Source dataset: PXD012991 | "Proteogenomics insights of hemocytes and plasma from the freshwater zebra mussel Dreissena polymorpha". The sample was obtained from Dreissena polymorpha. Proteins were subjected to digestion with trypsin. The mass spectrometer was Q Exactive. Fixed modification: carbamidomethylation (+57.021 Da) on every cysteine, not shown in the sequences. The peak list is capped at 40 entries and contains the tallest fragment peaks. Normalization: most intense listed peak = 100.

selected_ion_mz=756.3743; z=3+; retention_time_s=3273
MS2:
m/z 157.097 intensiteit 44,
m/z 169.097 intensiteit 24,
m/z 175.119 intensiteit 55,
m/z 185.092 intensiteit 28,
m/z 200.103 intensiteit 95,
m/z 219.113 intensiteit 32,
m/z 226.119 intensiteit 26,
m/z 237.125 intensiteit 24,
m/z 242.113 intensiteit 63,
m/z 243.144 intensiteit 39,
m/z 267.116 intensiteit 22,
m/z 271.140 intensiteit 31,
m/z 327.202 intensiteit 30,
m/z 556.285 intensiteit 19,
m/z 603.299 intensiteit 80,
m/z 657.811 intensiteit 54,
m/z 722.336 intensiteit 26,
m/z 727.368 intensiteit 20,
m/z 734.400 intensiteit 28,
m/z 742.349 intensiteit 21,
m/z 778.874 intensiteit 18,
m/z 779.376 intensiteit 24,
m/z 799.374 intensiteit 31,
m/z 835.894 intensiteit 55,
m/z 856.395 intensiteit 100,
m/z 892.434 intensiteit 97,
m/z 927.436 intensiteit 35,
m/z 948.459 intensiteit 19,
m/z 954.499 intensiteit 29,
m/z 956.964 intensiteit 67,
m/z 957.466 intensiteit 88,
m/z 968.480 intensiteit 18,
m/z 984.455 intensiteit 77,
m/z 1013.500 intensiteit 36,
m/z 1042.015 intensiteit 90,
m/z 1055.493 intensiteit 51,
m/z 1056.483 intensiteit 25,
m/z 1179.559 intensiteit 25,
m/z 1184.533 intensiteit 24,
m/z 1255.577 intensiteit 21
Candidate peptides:
* SPGLELNLEPVRDEDAGHYR 99%
Modifications: none
Intensity explained: 49%
Backbone bonds with an ion: 10 of 19
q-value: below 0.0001
From protein: Uncharacterized protein (DPMN_193791, A0A9D3Y3Z6)
Position in protein: 137-156
Taxon: Dreissena polymorpha
Stretches of unproven order: S1-P2, P10-D15, A16-Y19
Ion assignments:
a2: 157.097
y1: 175.119
b2: 185.092
b3: 242.113
y5: 603.299
y11++: 657.811
y12++: 722.336
y13++: 778.874
y13++ isotope: 779.376
y14++: 835.894
y15++: 892.434
y16++: 956.964
y16++ isotope: 957.466
y17++: 1013.500
y18++: 1042.015